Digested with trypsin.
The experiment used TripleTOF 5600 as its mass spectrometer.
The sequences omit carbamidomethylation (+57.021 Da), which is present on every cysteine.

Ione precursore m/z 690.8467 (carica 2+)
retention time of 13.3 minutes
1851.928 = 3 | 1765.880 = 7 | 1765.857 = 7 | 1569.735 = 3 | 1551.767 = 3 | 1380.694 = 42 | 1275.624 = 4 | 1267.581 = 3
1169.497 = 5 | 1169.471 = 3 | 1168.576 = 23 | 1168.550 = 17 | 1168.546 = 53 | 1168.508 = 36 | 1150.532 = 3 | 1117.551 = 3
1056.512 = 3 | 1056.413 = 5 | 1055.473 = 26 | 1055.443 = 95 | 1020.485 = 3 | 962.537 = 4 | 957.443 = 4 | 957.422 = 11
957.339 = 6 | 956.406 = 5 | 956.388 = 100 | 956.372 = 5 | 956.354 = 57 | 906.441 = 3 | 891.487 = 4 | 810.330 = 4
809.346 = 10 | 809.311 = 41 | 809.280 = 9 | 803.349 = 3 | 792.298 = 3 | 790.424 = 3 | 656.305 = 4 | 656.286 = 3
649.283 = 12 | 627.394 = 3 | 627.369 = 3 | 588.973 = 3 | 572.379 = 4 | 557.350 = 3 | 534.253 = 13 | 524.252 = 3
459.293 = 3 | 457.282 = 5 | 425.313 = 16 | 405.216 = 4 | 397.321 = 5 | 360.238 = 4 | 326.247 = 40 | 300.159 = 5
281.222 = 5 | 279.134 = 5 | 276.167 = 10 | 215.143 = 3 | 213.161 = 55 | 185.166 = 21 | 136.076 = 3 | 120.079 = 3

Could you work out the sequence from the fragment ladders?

Precursor: m/z 690.8467; charge: 2+; neutral mass: 1379.679 Da.

From a start of water plus a proton (19.018), the y ions read from the C-terminal end:
y2 276.167: +257.149 = possibly E + K, or R + T (order not shown)
y3 405.216: +129.049 = E
y4 534.253: +129.037 = E
y5 649.283: +115.030 = D
y6 809.311: +160.028 = C(+57.02)
y7 956.372: +147.061 = F
y8 1055.443: +99.071 = V
y9 1168.546: +113.103 = L/I
Between the last y ion and the whole peptide (MH+): 212.14 = possibly L/I + V (order not shown)

b ions, from the N-terminus, starting at a proton (1.007):
b2 213.161: +212.154 = possibly L/I + V (order not shown)
b3 326.247: +113.086 = L/I
b4 425.313: +99.066 = V
b5 572.379: +147.066 = F

What the steps support is [212.154]LVFCDEE[257.149]; they leave the rest open. Any L could be I.

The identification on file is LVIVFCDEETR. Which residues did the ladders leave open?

- LV: calculated 212.152, observed 212.154
- TR: calculated 257.149, observed 257.149
Whole peptide: calculated 1379.676 Da, measured 1379.679.

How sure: 0.99
Ions assigned: y2 at 276.167 | y3 at 405.216 | y4 at 534.253 | y5 at 649.283 | y6 at 809.311 | y7 at 956.372 | y8 at 1055.443 | y9 at 1168.546 | y10 at 1267.581 | b2 at 213.161 | b3 at 326.247 | b4 at 425.313 | b5 at 572.379 | y6-NH3 at 792.298 | y9-H2O at 1150.532 | a2 at 185.166 | a4 at 397.321 | precursor at 1380.694 | imm F at 120.079